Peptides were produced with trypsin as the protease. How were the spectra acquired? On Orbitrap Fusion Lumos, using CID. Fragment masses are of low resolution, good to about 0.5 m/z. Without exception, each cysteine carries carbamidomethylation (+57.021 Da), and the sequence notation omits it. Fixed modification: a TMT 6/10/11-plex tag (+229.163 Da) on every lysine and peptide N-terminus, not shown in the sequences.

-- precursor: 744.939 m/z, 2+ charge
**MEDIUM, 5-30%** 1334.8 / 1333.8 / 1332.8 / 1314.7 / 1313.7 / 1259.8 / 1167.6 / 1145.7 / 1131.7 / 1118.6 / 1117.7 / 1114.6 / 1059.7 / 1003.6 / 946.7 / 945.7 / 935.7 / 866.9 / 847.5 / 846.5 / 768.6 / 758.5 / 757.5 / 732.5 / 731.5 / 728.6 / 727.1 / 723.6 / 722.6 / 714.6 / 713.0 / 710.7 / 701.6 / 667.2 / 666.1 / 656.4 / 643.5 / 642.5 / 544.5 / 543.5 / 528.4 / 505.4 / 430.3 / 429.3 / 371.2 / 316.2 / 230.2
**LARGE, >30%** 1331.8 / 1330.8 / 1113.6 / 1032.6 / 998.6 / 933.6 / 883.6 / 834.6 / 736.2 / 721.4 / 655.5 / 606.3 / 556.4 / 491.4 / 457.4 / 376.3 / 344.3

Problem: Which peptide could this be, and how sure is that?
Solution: NIVVIDDDK, high, 99%

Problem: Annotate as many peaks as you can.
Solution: [(376.3, "y1"), (1113.6, "b8"), (556.4, "b3"), (933.6, "y6"), (1032.6, "y7"), (491.4, "y2"), (883.6, "b6"), (606.3, "y3"), (998.6, "b7"), (655.5, "b4"), (834.6, "y5"), (457.4, "b2"), (736.2, "parent-18(2+)"), (721.4, "y4"), (344.3, "b1"), (768.6, "b5"), (429.3, "a2"), (1145.7, "y8"), (722.6, "y4 M+1"), (1114.6, "b8 M+1"), (656.4, "b4 M+1"), (316.2, "a1"), (528.4, "a3")]

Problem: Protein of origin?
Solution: ETS-related transcription factor Elf-2 (ELF2, Q15723), residues 295 to 303.

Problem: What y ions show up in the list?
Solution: y1, y2, y3, y4, y5, y6, y7 and y8.